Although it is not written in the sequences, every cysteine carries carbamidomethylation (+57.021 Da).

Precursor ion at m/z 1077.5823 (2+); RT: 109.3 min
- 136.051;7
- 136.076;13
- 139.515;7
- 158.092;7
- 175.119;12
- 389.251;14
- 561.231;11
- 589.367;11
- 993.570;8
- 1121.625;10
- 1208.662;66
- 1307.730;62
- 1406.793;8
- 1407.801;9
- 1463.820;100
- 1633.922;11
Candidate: VSYGNGIGVVSQQLYTVLTR
P(correct): 0.99
Calculated mass: 2153.1481 Da; Protein match: Branched-chain-amino-acid aminotransferase (KK1_044734, A0A151QVL0); Location: 375-394; Organism: Cajanus cajan
Identified fragments: 175.12 [y1]; 389.25 [y3]; 589.37 [y5]; 993.57 [y8]; 1121.63 [y9]; 1208.66 [y10]; 1307.73 [y11]; 1406.79 [y12]; 1463.82 [y13]; 1633.92 [y15]; 158.09 [y1-NH3]; 561.23 [b6-NH3]; 136.08 [immonium Y]; 1407.80 [y12 13C]

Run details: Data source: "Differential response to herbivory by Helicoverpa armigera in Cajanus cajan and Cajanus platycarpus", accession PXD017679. Species sampled: Cajanus cajan. The sample: material: leaf. The proteins were cleaved with trypsin. Measured on Q Exactive HF.